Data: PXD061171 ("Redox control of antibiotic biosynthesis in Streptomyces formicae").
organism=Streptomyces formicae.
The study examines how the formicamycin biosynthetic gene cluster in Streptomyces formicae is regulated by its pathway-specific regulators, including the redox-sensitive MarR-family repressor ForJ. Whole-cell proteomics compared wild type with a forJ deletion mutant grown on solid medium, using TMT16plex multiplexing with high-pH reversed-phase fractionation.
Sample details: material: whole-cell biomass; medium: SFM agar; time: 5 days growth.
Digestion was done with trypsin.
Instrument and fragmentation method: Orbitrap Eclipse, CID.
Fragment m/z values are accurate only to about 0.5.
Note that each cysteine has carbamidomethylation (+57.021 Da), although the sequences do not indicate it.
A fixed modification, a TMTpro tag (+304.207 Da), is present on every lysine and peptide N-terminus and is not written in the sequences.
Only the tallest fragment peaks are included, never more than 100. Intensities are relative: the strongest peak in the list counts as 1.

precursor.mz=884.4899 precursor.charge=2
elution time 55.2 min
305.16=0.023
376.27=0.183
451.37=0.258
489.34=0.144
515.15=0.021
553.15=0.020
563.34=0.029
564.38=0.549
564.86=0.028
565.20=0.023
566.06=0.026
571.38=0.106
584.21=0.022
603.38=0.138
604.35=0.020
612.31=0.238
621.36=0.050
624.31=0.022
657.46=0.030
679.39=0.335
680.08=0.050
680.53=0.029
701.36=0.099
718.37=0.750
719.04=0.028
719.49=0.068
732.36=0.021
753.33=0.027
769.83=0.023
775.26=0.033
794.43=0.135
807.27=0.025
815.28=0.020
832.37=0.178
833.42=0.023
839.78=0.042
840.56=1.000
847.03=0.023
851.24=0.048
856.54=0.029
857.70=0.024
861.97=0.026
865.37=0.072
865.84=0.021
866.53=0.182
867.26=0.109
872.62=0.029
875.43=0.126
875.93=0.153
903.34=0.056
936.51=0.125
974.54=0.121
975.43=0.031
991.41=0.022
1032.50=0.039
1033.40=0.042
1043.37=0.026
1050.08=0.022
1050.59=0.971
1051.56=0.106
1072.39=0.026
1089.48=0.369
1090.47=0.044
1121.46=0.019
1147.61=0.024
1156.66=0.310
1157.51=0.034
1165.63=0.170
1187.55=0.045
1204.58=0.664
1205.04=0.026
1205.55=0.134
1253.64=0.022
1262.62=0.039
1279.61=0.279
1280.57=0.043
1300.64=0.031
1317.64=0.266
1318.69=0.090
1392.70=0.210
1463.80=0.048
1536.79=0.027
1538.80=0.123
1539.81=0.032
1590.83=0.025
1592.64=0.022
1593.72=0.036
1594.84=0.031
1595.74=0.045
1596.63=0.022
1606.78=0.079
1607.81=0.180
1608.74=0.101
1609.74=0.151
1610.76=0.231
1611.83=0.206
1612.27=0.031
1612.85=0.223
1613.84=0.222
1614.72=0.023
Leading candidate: AINDNAADDIK [high]
PTMs: only the fixed ones
Formula: C63[13C]14H128N16[15N]4O26
Theoretical neutral mass: 1766.9660 Da
Mass error: -0.4 ppm
Matched intensity: 55%
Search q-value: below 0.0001
Protein: Malate dehydrogenase (mdh, A0A291QDZ5)
Organism: Streptomyces formicae
Precursor neutral mass: 1766.965 Da
Explained peaks: b1 376.27; y1 451.37; b2 489.34; y2 564.38; b3 603.38; b3 isotope 604.35; y3 679.39; b4-NH3 701.36; b4 718.37; y4 794.43; b5 832.37; b5 isotope 833.42; b6 903.34; y6 936.51; b7 974.54; b7 isotope 975.43; y7-H2O 1032.50; y7 1050.59; y7 isotope 1051.56; b8 1089.48; b8 isotope 1090.47; y8-H2O 1147.61; y8 1165.63; b9-NH3 1187.55; b9 1204.58; y9-NH3 1262.62; y9 1279.61; y9 isotope 1280.57; b10-NH3 1300.64; b10 1317.64; b10 isotope 1318.69; y10 1392.70